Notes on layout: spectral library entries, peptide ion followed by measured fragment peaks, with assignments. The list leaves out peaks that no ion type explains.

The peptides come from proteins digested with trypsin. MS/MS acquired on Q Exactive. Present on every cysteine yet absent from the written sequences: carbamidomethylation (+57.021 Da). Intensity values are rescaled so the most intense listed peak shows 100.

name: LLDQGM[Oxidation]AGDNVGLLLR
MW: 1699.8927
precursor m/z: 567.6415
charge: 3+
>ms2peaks
104.054|11 M immonium
175.120|29 y1
199.181|30 a2
227.176|14 b2
244.093|6 internal AGD
271.178|7 y2-NH3
284.199|7 internal GLL
288.204|7 y2
301.115|6 internal DQG
342.203|3 b3
358.136|3 internal AGDN
384.260|3 y3-NH3
401.289|14 y3
448.151|4 internal DQGM[Oxidation]
514.372|9 y4
527.284|5 b5
571.395|100 y5
670.465|8 y6
674.318|3 b6
784.505|6 y7
939.528|3 y9-NH3
956.552|5 y9
END
Chance of being right: 0.99

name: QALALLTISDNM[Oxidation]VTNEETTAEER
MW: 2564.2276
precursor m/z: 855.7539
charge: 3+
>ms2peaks
101.071|18 a1
158.092|6 y1-NH3
172.108|15 a2
175.120|35 y1
182.093|13 b2-H2O
185.129|15 internal AL
187.145|11 internal LT-CO
197.129|8 internal LT-H2O
200.104|26 b2
215.139|16 internal LT
216.099|11 internal TN
244.092|6 internal NE
256.166|7 internal ALA
262.087|7 internal NM[Oxidation]
295.174|6 b3-H2O
296.161|38 b3-NH3
298.212|6 internal LAL
304.162|28 y2
313.187|45 b3
317.109|13 internal SDN
366.213|17 b4-H2O
367.199|37 b4-NH3
384.226|23 b4
433.204|14 y3
464.145|13 internal SDNM[Oxidation]
480.282|14 b5-NH3
497.310|7 b5
504.241|15 y4
605.287|27 y5
693.432|13 b7-H2O
706.340|40 y6
817.359|6 y7-H2O
835.379|48 y7
946.415|7 y8-H2O
964.416|25 y8
1078.462|53 y9
1161.520|8 y10-H2O
1162.482|8 y10-NH3
1179.515|100 y10
1278.581|11 y11
END
Chance of being right: 0.99

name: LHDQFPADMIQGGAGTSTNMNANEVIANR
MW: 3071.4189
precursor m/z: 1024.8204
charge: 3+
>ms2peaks
101.070|22 Q immonium
104.053|17 M immonium
110.072|36 H immonium
158.093|18 y1-NH3
159.076|16 internal GT
175.119|49 y1
186.088|33 internal QG
243.110|17 internal QGG
244.092|16 internal DQ
251.150|59 b2
253.094|11 internal HD
272.135|15 y2-NH3
284.125|67 internal PAD
289.162|23 y2
360.199|86 y3
366.177|25 b3
381.153|15 internal HDQ
415.165|30 internal PADM
473.286|55 y4
494.236|33 b4
528.229|29 b9²⁺
572.356|35 y5
613.310|31 a5
641.306|100 b5
701.393|27 y6
815.443|34 y7
886.474|67 y8
924.417|43 b8
983.487|11 y9-NH3
1000.518|62 y9
1055.463|88 b9
1131.553|35 y10
1168.541|41 b10
1245.590|48 y11
1346.646|35 y12
1433.668|54 y13
END
Chance of being right: 0.99